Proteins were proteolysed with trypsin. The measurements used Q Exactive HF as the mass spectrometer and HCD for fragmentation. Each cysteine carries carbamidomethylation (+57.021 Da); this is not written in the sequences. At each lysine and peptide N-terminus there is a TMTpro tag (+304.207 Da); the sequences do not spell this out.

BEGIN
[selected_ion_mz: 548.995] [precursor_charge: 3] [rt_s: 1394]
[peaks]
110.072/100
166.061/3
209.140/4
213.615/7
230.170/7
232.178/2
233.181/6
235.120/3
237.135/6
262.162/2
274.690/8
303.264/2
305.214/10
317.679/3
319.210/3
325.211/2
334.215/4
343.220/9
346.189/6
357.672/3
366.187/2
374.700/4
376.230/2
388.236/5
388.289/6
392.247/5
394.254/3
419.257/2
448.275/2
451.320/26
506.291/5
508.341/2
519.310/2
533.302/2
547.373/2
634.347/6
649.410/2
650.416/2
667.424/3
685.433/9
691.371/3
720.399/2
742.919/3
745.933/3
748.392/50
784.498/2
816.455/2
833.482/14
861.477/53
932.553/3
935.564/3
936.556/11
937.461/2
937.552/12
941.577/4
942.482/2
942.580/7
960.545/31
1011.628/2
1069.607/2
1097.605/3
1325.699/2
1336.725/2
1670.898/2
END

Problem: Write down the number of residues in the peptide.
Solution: The peptide is 10 residues long.

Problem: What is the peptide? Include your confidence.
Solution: SNQGGLVHPK
ID confidence: secure

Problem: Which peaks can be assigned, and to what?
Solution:
immonium H: 110.072
int VH-CO: 209.140
int HP: 235.120
int VH: 237.135
y2 2+: 274.690
cleaved tag: 305.214
y3 2+: 343.220
b1: 392.247
y1: 451.320
b2: 506.291
b3: 634.347
y3-H2O: 667.424
y3: 685.433
b4: 691.371
a5: 720.399
b5: 748.392
y4: 784.498
a6: 833.482
b6: 861.477
a7: 932.553
b7: 960.545
y7: 1011.628
a8: 1069.607
b8: 1097.605

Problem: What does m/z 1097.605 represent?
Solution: The signal at m/z 1097.605 corresponds to b8, namely the first 8 residues (SNQGGLVH), charge 1+.